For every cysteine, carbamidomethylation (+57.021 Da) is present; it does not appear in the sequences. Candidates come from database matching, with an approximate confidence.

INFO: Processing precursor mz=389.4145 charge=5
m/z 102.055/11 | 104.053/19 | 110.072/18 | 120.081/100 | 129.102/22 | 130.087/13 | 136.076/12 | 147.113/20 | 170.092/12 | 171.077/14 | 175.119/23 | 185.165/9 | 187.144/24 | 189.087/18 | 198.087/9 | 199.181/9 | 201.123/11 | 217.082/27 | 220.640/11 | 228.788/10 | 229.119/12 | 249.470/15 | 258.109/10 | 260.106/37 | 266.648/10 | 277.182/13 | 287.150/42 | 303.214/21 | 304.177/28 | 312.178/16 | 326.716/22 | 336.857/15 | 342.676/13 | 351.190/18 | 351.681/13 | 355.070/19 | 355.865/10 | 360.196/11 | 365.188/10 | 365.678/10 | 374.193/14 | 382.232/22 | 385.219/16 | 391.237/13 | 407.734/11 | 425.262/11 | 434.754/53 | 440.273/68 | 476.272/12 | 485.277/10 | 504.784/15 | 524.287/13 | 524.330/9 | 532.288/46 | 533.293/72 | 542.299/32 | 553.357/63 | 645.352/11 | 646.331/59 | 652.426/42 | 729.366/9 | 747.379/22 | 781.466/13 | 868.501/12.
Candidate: FRLDNTLGGTSEVIHRK [very high, 99%]
Mods: none
Elemental formula: C84H139N27O26
Calculated mass: 1942.0385 Da
Explained intensity: 74%
Protein: Paired amphipathic helix protein Sin3a (SIN3A, Q96ST3)
Protein positions: 651-667
Order taken from the database: F1-R2, L3-D4
What each peak is:
- 102.055: Imm-E
- 110.072: Imm-H
- 120.081: Imm-F
- 129.102: y1-H2O
- 130.087: y1-NH3
- 147.113: y1
- 171.077: int(TS-H2O)
- 189.087: int(TS)
- 201.123: int(LD-CO)
- 217.082: int(SE)
- 220.640: y3^2+
- 229.119: int(LD)
- 266.648: b4^2+
- 277.182: y4^2+
- 287.150: b2-NH3
- 303.214: y2
- 304.177: b2
- 326.716: y5^2+
- 365.188: b6-H2O^2+
- 365.678: b6-NH3^2+
- 374.193: b6^2+
- 382.232: y6-H2O^2+
- 385.219: int(RLD)
- 391.237: y6^2+
- 434.754: y7^2+
- 440.273: y3
- 476.272: y8-H2O^2+
- 485.277: y8^2+
- 504.784: y9-H2O^2+
- 532.288: b4
- 533.293: y10-H2O^2+
- 542.299: y10^2+
- 553.357: y4
- 646.331: b5
- 652.426: y5
- 729.366: b6-H2O
- 747.379: b6
- 781.466: y6
- 868.501: y7

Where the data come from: Sample from Homo sapiens. Sample conditions: material: bladder tissue; method: LC-MS/MS, Q Exactive HF. The peptides come from proteins digested with trypsin. These are HCD spectra.